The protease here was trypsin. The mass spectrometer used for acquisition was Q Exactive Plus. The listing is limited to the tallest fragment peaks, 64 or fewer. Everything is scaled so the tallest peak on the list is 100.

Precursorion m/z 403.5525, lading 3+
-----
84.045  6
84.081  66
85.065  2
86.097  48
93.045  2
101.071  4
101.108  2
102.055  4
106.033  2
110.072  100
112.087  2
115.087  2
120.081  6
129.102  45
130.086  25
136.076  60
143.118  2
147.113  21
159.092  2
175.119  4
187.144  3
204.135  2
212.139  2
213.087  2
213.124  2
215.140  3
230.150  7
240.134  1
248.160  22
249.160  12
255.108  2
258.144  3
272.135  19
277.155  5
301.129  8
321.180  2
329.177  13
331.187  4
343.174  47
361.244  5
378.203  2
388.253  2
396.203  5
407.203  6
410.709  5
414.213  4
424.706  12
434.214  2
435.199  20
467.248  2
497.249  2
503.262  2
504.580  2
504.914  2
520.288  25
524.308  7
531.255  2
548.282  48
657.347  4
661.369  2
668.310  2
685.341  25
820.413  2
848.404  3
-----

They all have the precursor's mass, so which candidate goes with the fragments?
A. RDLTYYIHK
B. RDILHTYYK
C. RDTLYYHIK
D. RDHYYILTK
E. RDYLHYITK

E (RDYLHYITK). Matched b and y ions stand at 2 for A, 2 for B, 2 for C, 6 for D and 13 for E.

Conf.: 99%
Peak identities:
84.081	immonium K-NH3
86.097	immonium L/I
101.108	immonium K
110.072	immonium H
112.087	immonium R-NH3
129.102	y1-H2O
130.086	y1-NH3
136.076	immonium Y
147.113	y1
187.144	int IT-CO
215.140	int IT
230.150	y2-H2O
248.160	y2
249.160	int YL-CO
255.108	b2-NH3
272.135	b2
277.155	int YL
301.129	int HY
331.187	y5 2+
343.174	b5 2+
361.244	y3
378.203	int YIT
407.203	a3
414.213	int YLH
424.706	b6 2+
435.199	b3
520.288	a4
524.308	y4
531.255	b4-NH3
548.282	b4
657.347	a5
661.369	y5
668.310	b5-NH3
685.341	b5
820.413	a6
848.404	b6